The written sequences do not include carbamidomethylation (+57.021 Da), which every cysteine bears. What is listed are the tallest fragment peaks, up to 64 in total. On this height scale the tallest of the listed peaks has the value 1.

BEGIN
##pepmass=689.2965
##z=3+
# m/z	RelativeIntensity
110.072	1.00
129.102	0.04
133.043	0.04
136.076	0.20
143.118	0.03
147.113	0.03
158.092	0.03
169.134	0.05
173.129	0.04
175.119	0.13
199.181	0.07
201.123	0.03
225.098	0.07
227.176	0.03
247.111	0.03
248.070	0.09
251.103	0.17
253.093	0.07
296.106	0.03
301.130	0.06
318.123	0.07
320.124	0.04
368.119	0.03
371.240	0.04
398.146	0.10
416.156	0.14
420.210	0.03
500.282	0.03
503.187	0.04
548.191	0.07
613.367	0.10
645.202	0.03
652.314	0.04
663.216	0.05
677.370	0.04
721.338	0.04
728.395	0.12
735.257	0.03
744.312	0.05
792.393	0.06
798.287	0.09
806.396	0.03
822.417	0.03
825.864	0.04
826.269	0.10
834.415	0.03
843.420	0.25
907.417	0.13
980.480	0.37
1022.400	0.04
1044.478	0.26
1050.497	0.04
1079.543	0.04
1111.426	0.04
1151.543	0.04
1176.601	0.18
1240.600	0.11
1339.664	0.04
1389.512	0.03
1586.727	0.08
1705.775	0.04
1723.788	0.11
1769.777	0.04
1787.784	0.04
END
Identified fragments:
ion	m/z
y1 +R	175.119
y5	677.370
y6 +D	792.393
y7 +D	907.417
y8 +H	1044.478
y10 +PV	1240.600
y13^2+ +SCY	825.864
y14 +H	1787.784
b3 +DYH	416.156
b4 +S	503.187
b5 +C	663.216
b8 +YPV	1022.400
b11 +HDD	1389.512
y1-NH3	158.092
y3-CH4SO	371.240
y4-CH4SO	500.282
y5-CH4SO	613.367
y6-CH4SO	728.395
y7-CH4SO	843.420
y8-CH4SO	980.480
y9-CH4SO	1079.543
y10-CH4SO	1176.601
y11-CH4SO	1339.664
y13-CH4SO	1586.727
y14-CH4SO	1723.788
y14-H2O	1769.777
b3-H2O	398.146
b5-H2O	645.202
a2	251.103
int. HS	225.098
int. SC	248.070
int. HD	253.093
int. YH	301.130
int. HDD	368.119
int. YHSC	548.191
Imm-H	110.072
Imm-C(cam)	133.043
Imm-Y	136.076
Matches:
* DYHSCYPVHDDLEM[+15.9949]LR | 0.99
PTMs: oxidation on M14
Chemical formula: C88H128N24O30S2
Precursor mass error: +0.3 ppm
Matched intensity: 80%
Backbone bonds with an ion: 10 of 15
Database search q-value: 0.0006
Stretches of unproven order: D1-Y2, P7-V8, L12-L15

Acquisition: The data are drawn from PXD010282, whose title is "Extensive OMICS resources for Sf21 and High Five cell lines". Species listed for the study: Spodoptera frugiperda and Trichoplusia ni. Enzyme used for proteolysis: trypsin. The peak lists were processed by MaxQuant, which moves fragments of known charge to their 1+ m/z.